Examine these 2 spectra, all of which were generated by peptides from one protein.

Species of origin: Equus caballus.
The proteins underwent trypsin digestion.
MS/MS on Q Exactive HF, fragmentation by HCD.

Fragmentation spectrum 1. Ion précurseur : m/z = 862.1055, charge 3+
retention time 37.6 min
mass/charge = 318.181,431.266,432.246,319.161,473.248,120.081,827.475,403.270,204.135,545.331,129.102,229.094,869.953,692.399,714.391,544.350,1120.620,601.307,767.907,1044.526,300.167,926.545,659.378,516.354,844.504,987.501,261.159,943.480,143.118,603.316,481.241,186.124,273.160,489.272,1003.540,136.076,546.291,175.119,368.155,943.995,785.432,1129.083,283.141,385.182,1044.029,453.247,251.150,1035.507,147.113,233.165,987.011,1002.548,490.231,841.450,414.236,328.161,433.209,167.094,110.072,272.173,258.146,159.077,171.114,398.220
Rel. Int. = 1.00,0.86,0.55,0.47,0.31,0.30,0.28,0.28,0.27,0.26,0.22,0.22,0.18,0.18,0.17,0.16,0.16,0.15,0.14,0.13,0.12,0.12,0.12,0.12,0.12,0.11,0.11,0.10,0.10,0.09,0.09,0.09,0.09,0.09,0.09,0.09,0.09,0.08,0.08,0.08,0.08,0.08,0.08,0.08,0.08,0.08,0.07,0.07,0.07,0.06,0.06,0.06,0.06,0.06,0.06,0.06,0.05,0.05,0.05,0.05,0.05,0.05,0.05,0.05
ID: GGNVGINSFGFGGSNVH(cam)VILQPNSR
Chance of being right: 90%
Fragment assignments: 473.25 [y4], 120.08 [immonium F], 827.48 [y7], 229.09 [b3], 869.95 [y16^2], 714.39 [y6], 1120.62 [y9], 601.31 [y5], 767.91 [y14^2], 1044.53 [y19^2 13C], 300.17 [a4], 926.55 [y8], 943.48 [y17^2], 481.24 [b6-17], 175.12 [y1], 368.16 [b5-17], 1129.08 [y21^2], 385.18 [b5], 1044.03 [y19^2], 453.25 [internal-LQPN], 1035.51 [y19-17^2], 987.01 [y18^2], 841.45 [y15^2], 414.24 [y7^2], 328.16 [b4], 110.07 [immonium H]

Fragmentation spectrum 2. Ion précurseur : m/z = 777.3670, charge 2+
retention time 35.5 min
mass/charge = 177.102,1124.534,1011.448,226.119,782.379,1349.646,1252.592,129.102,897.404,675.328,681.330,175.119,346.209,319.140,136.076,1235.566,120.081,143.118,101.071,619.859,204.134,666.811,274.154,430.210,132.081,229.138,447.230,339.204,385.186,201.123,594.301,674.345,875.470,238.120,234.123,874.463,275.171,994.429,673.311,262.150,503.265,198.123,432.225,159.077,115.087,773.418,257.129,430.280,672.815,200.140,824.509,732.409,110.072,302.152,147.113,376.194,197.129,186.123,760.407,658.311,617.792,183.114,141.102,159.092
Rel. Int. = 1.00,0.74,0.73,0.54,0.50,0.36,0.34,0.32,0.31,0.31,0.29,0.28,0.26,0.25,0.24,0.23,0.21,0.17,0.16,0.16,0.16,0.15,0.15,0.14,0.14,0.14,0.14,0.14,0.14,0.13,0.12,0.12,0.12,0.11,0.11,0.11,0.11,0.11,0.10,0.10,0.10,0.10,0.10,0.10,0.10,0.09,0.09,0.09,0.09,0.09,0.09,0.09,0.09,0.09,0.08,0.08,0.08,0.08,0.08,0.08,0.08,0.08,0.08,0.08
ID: (cam)-FPQLNDTSFANSR
Chance of being right: 85%
Alternatives: other (prob. 15%)
Fragment assignments: 177.10 [a1], 1124.53 [y10], 1011.45 [y9], 226.12 [internal-PQ], 782.38 [y7], 1349.65 [y12], 1252.59 [y11], 897.40 [y8], 675.33 [y12^2], 681.33 [y6], 175.12 [y1], 1235.57 [y11-17], 120.08 [immonium F], 101.07 [immonium Q], 666.81 [y12-17^2], 274.15 [a2], 430.21 [b3], 447.23 [y4], 339.20 [internal-PQL], 594.30 [y5], 994.43 [y9-17], 262.15 [y2], 198.12 [internal-PQ-28], 302.15 [b2], 376.19 [y3], 617.79 [y11-18^2]

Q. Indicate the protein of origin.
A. Fatty acid synthase (FASN, F7DDN1).